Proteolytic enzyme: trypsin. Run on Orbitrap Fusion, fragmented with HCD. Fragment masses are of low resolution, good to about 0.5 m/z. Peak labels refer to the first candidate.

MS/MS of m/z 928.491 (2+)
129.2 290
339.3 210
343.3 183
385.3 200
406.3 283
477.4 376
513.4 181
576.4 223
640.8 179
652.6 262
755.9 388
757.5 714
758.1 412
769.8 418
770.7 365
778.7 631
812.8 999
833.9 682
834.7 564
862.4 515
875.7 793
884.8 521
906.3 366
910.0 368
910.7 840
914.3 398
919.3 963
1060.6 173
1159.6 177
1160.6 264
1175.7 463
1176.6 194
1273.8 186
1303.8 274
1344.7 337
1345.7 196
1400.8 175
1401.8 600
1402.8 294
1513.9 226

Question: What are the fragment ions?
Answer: 919.3: prec-H2O^2; 757.5: y14^2; 1175.7: y11; 769.8: b14^2; 477.4: y5; 129.2: y1-H2O; 406.3: y4; 1303.8: y12; 652.6: y12^2; 1513.9: y14; 576.4: y6; 1176.6: y11 isotope; 343.3: b3; 640.8: b11^2; 1060.6: y10

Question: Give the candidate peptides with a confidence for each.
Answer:
#1 VDQPLKDQENLVASTAK, probability 0.99

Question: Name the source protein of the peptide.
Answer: Zinc finger and BTB domain-containing protein 11 (ZBTB11, O95625), residues 477 to 493.

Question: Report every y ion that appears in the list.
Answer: y4, y5, y6, y10, y11, y12 and y14.